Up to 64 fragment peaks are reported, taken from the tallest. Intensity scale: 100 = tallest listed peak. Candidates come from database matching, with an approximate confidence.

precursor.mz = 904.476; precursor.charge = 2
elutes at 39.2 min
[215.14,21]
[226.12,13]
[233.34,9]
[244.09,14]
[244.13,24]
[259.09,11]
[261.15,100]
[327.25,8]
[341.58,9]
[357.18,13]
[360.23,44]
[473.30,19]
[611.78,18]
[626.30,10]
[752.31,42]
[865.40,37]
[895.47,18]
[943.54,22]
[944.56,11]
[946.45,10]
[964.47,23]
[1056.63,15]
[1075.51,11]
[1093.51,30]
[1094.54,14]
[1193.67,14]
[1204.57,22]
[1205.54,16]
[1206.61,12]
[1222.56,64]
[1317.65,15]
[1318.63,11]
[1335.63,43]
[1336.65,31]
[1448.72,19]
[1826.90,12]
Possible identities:
1) ELNEEHIVEEILVNK | 99%
Intensity explained: 78%
Cleavages seen: 9 of 14
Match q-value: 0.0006
Measured neutral mass: 1806.937 Da
Fragment assignments: a2 (215.14); int. NE (244.09); y2-NH3 (244.13); int. EE (259.09); y2 (261.15); y3 (360.23); y4 (473.30); b10(2+) (611.78); b6 (752.31); b7 (865.40); parent-H2O(2+) (895.47); y8 (943.54); b8-H2O (946.45); b8 (964.47); y9 (1056.63); b9-H2O (1075.51); b9 (1093.51); y10 (1193.67); b10-NH3 (1205.54); b10 (1222.56); b11-NH3 (1318.63); b11 (1335.63); b12 (1448.72)

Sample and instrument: Sample conditions: organism: Plasmodium falciparum. Digestion was done with trypsin. The data were collected using HCD fragmentation.